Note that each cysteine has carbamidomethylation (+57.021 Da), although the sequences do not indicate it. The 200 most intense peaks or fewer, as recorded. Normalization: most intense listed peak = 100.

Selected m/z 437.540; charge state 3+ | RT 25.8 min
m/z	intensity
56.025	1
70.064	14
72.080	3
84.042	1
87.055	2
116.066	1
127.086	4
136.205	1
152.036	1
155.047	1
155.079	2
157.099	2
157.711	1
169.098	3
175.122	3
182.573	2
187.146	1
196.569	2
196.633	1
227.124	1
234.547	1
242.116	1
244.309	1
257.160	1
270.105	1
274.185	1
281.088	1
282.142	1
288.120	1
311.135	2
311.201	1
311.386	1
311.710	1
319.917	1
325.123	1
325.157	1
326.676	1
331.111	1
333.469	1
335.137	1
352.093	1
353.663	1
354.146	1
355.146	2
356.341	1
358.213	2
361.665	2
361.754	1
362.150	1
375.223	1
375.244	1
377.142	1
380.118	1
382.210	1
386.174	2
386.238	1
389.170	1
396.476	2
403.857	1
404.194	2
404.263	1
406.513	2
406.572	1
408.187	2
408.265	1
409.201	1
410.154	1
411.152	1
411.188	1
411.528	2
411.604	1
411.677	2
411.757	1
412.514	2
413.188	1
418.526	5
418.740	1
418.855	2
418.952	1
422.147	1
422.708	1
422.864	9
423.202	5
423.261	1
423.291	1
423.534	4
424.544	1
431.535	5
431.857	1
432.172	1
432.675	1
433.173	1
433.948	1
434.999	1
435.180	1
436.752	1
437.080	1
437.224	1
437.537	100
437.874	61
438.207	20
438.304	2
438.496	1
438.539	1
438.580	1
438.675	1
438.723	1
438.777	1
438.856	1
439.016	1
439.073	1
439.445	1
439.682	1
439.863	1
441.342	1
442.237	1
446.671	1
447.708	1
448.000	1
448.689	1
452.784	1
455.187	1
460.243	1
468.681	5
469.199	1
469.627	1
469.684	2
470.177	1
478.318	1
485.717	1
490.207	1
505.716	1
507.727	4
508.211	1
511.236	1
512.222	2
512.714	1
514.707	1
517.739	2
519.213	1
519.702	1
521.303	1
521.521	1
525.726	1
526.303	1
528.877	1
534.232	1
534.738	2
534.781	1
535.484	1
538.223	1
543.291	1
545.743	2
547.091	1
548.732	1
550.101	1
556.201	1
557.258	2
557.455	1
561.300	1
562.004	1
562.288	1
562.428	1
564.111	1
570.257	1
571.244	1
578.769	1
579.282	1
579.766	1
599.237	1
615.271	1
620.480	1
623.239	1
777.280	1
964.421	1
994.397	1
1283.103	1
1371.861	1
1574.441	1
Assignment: unassigned
Measured neutral mass: 1309.598 Da

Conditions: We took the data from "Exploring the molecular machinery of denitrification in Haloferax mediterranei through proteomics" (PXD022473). Sample organism: Haloferax mediterranei ATCC 33500. Sample details: strain: R-4 (ATCC 33500); material: membrane fraction (detergent micelles); genotype: wild type; treatment: anaerobic with 50 mM nitrate (denitrifying); time: 6 days anaerobic incubation; medium: 20% salt water with 0.5% yeast extract; extract: Triton X-100 solubilised membrane proteins; method: reversed-phase peptide LC, positive ESI QTOF, Auto MS/MS. Digest: trypsin. Fragmentation was done with CID.